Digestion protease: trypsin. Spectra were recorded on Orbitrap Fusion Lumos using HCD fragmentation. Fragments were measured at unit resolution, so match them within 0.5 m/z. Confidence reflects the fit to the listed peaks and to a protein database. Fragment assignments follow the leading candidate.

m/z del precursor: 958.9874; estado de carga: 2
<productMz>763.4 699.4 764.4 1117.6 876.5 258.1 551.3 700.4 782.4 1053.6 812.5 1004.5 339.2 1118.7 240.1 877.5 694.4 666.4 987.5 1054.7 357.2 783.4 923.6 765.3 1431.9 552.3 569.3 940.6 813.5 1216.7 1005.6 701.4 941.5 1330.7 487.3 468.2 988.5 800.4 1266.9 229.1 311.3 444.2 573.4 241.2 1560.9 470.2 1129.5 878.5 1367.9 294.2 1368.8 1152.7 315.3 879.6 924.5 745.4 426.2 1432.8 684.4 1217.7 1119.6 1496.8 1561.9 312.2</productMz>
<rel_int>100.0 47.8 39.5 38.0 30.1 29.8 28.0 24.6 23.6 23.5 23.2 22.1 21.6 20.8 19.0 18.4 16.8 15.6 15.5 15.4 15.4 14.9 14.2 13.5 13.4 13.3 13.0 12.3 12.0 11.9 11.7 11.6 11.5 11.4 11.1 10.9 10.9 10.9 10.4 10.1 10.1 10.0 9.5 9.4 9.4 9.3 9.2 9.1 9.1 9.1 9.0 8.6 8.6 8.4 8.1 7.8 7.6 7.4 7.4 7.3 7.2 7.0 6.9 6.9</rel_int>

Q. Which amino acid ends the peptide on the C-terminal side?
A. The residue is lysine (K).

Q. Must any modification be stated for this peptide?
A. Yes, specifically oxidation on M16.

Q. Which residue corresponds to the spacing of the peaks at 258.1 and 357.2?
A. Here the gap is 99.1, a match for valine (V) with its residue mass of 99.1.

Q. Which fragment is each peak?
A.
* 294.2 = y2
* 551.3 = y5
* 666.4 = y6
* 763.4 = y7
* 876.5 = y8
* 1004.5 = y9
* 1117.6 = y10
* 1216.7 = y11
* 1330.7 = y12
* 1431.9 = y13
* 1560.9 = y14
* 258.1 = b2
* 357.2 = b3
* 701.4 = b6
* 800.4 = b7
* 745.4 = y7-H2O
* 987.5 = y9-NH3
* 240.1 = b2-H2O
* 339.2 = b3-H2O
* 468.2 = b4-H2O
* 569.3 = b5-H2O
* 684.4 = b6-NH3
* 782.4 = b7-H2O
* 552.3 = y5 isotope
* 764.4 = y7 isotope
* 877.5 = y8 isotope
* 988.5 = y9-NH3 isotope
* 1005.6 = y9 isotope
* 1118.7 = y10 isotope
* 1217.7 = y11 isotope
* 1432.8 = y13 isotope
* 1561.9 = y14 isotope

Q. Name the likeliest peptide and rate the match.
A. EQVETNVLQLPDSGLM(+15.99)K (0.99)

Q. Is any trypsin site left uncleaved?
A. Missed cleavages: none.

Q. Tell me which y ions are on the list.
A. y2, y5, y6, y7, y8, y9, y10, y11, y12, y13 and y14.